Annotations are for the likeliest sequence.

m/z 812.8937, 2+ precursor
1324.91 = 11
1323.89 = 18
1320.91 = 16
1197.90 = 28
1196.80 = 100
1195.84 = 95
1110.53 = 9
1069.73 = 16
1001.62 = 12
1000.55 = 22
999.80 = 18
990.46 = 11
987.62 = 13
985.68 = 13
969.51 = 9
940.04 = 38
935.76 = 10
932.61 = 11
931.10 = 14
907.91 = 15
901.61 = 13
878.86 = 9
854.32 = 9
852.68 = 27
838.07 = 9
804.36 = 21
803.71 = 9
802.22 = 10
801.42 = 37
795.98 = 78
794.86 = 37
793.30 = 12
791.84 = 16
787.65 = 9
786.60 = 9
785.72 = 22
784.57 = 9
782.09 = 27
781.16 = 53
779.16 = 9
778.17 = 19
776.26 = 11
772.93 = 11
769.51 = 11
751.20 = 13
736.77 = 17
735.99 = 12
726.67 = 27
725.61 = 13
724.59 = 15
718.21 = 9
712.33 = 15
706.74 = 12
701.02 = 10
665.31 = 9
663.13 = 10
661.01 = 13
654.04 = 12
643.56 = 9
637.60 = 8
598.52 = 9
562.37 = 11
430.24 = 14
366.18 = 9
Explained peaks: 637.60: y5, 724.59: y6 +S, 852.68: y7 +Q, 999.80: y8 +F, 1195.84: y10 +PV, 1323.89: y11 +Q, 784.57: y13++ +PM[+15.9949], 430.24: b4, 901.61: b8, 598.52: a6 or y10++, 804.36: precursor-H2O++, 1324.91: y11 isotope
Putative peptide: GPM[+15.9949]QPVFQSFEVSR [firm, 99%]
Mods: oxidation on M3
Elemental formula: C72H109N19O22S
Calculated mass: 1623.7715 Da
Share of listed intensity explained: 21%
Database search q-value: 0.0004
Protein: Uncharacterized protein AIR3L9A-1 (AIR3L9A-1, D8S3M5)
Species: Selaginella moellendorffii

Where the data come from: Organism(s): Selaginella moellendorffii. Recorded for this sample: run type: fraction series; material: green tissue; extract: native protein extract, size exclusion chromatography; fraction: SEC fraction 33. Enzyme used for proteolysis: trypsin. Instrument = Orbitrap Fusion Lumos. The fragment scans are low resolution (about ±0.5 m/z).